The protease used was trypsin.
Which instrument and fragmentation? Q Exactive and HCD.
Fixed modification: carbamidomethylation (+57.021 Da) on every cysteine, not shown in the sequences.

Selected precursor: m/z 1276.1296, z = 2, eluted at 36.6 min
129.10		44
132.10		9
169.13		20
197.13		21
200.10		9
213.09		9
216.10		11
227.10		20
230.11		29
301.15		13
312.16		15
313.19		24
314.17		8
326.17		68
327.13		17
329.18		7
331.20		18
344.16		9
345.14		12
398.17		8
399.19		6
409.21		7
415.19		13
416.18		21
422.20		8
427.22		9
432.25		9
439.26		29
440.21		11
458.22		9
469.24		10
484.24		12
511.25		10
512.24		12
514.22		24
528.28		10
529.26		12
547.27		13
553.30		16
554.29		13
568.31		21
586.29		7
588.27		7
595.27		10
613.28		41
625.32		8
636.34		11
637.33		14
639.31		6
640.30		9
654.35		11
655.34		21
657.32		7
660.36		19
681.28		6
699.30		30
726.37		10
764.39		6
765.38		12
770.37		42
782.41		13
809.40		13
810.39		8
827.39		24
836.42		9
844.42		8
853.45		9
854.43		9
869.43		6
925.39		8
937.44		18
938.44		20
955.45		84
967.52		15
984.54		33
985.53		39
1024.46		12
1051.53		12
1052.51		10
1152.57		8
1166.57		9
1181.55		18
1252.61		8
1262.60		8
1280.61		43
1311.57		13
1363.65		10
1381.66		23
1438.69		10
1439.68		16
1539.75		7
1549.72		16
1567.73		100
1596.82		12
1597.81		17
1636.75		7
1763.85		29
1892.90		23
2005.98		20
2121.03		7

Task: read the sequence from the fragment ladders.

The precursor sits at m/z 1276.1296 with charge 2+, so the neutral mass is 2550.245 Da.

Beginning at water plus a proton (19.018), read the y ions from the C-terminus:
y1 132.10: +113.08 = L/I
y3 331.20: +199.10 = tentatively A + Q, order unknown
y4 432.25: +101.05 = T
y? 984.54: +552.29 = residues left unassigned
y? 1596.82: +612.28 = residues left unassigned
Beyond the last y ion, up to the whole peptide (MH+): 954.43 = residues left unassigned

b series, N-terminal residue first, counted from a proton (1.007):
b? 469.24: +468.23 = residues left unassigned
b? 568.31: +99.07 = V
b? 655.34: +87.03 = S
b? 770.37: +115.03 = a mass that would fit D
b? 827.39: +57.02 = G
b? 955.45: +128.06 = Q
b? 1052.51: +97.06 = P
b? 1181.55: +129.04 = E
b? 1280.61: +99.06 = V
b? 1381.66: +101.05 = T
b? 1438.69: +57.03 = G
b? 1567.73: +129.04 = E
b? 1763.85: +196.12 = tentatively P + V, order unknown
b? 1892.90: +129.05 = E
b? 2005.98: +113.08 = L/I

b 2005.98 plus y 432.25 differs from the neutral mass plus two protons by 114.03 = N

These steps get as far as [gap 468.23]VS[gap 115.03]GQPEVTGE[gap 196.12]ELNT[gap 199.10]L, leaving the gaps open. Any L could be I.

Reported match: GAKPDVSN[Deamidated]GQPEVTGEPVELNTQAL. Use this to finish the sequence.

The gap of 468.23 is GAKPD, calculated 468.233.
The gap of 115.03 is N[Deamidated], calculated 115.027.
The gap of 196.12 is PV, calculated 196.121.
The gap of 199.10 is QA, calculated 199.096.
Total: 2550.245 Da calculated, 2550.245 Da from the precursor.

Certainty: 99%
Fragment assignments: 132.10 -> y1, 169.13 -> internal PV-CO, 197.13 -> internal PV, 200.10 -> internal QA, 213.09 -> internal PD, 216.10 -> internal NT, 227.10 -> internal PE, 230.11 -> internal TQ, 301.15 -> internal TQA, 312.16 -> internal PDV, 313.19 -> y3-H2O, 314.17 -> y3-NH3, 326.17 -> internal PEV, 329.18 -> internal LNT, 331.20 -> y3, 344.16 -> internal NTQ, 398.17 -> internal N[Deamidated]GQP, 399.19 -> internal PDVS, 427.22 -> internal PEVT, 432.25 -> y4, 439.26 -> internal PVEL, 458.22 -> internal ELNT, 469.24 -> b5, 484.24 -> internal PEVTG, 514.22 -> internal PDVSN[Deamidated], 528.28 -> y5-H2O, 529.26 -> y5-NH3, 553.30 -> internal PVELN, 568.31 -> b6, 613.28 -> internal PEVTGE, 637.33 -> b7-H2O, 654.35 -> internal PVELNT, 655.34 -> b7, 770.37 -> b8, 827.39 -> b9, 937.44 -> b10-H2O, 938.44 -> b19-NH3^2, 955.45 -> b10, 967.52 -> y9-NH3, 984.54 -> y9, 1052.51 -> b11, 1181.55 -> b12, 1252.61 -> a13, 1262.60 -> b13-H2O, 1280.61 -> b13, 1363.65 -> b14-H2O, 1381.66 -> b14, 1438.69 -> b15, 1549.72 -> b16-H2O, 1567.73 -> b16, 1596.82 -> y15, 1763.85 -> b18, 1892.90 -> b19, 2005.98 -> b20